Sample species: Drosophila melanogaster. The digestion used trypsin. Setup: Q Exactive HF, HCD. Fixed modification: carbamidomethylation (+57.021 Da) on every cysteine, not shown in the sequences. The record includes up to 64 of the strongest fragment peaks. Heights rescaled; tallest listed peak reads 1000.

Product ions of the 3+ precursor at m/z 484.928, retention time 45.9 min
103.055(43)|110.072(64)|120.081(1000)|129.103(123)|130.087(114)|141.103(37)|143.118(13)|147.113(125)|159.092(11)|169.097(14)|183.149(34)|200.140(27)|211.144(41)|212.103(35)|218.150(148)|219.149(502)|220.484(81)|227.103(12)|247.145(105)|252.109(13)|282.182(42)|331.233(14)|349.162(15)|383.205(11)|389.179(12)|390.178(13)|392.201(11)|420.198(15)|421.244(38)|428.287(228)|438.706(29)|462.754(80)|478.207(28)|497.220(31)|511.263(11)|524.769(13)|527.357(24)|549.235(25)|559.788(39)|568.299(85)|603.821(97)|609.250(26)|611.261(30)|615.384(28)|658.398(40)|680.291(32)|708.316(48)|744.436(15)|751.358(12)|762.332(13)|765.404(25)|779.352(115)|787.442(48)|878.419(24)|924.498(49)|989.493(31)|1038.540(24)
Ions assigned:
| m/z | ion |
|---|---|
| 120.08 | imm(F) |
| 219.15 | a2 |
| 428.29 | y4 |
| 218.15 | y2 |
| 147.11 | y1 |
| 129.10 | y1-H2O |
| 130.09 | y1-NH3 |
| 247.15 | b2 |
| 603.82 | y11++ |
| 568.30 | y10++ |
| 462.75 | y8++ |
| 110.07 | imm(H) |
| 924.50 | y8 |
| 787.44 | y7 |
| 708.32 | internal PNHEMV |
| 282.18 | internal PLA |
| 211.14 | internal PL |
| 658.40 | y6 |
| 559.79 | y10-NH3++ |
| 141.10 | internal AP-CO |
| 212.10 | internal PN |
| 183.15 | internal PL-CO |
| 497.22 | internal HEMV |
| 478.21 | internal PNHE |
| 200.14 | y2-H2O |
| 609.25 | internal PNHEM |
| 527.36 | y5 |
| 1038.54 | y9 |
| 349.16 | internal PNH |
| 420.20 | internal APNH |
| 169.10 | internal AP |
| 331.23 | y3 |
| 252.11 | internal NH |
| 511.26 | b5-H2O |
Rank 1: FVAPNHEMVPLAK
Confidence in the match: 99%
Chemical formula: C67H105N17O17S; Calculated monoisotopic mass: 1451.7595 Da; Matched intensity: 84%; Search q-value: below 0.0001; Neutral mass: 1451.762 Da